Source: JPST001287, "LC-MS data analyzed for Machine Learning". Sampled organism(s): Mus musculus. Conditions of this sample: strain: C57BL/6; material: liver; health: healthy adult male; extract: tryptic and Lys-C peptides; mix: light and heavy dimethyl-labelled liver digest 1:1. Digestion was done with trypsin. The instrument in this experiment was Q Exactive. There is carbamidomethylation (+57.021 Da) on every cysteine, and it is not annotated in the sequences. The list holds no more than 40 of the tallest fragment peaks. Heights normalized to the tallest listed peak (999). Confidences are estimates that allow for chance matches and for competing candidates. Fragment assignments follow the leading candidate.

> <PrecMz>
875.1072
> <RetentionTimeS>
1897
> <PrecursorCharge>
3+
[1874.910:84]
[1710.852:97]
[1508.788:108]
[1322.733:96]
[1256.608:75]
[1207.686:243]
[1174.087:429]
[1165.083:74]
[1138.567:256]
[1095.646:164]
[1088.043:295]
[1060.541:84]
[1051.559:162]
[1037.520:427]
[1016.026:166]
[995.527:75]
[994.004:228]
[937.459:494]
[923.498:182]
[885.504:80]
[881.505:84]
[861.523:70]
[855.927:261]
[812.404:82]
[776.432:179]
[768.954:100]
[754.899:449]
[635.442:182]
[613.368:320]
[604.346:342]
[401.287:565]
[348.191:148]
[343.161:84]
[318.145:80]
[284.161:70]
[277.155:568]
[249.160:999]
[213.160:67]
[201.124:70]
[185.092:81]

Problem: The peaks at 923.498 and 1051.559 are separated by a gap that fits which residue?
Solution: That is a gap of 128.061, so it matches glutamine (Q) (residue mass 128.059).

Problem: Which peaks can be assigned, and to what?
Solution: internal SL = 201.12; a2 = 249.16; b2 = 277.16; b3 = 348.19; y3 = 401.29; y9²⁺ = 604.35; y5 = 613.37; y11²⁺ = 754.90; y6 = 776.43; y13²⁺ = 855.93; y7 = 923.50; y14²⁺ = 937.46; y15²⁺ = 994.00; y16²⁺ = 1037.52; y8 = 1051.56; y17²⁺ = 1088.04; y18²⁺ = 1138.57; y19-H2O²⁺ = 1165.08; y19²⁺ = 1174.09; y9 = 1207.69; y11 = 1508.79; y13 = 1710.85

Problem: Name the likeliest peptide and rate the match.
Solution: LYATTSLYSDWDK(+28.03)QFYPDLIR
Conf.: probable, 90%

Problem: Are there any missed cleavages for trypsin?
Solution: Missed cleavages: none.

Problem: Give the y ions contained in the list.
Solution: y3, y5, y6, y7, y8, y9, y11, y13, y14, y15, y16, y17, y18 and y19.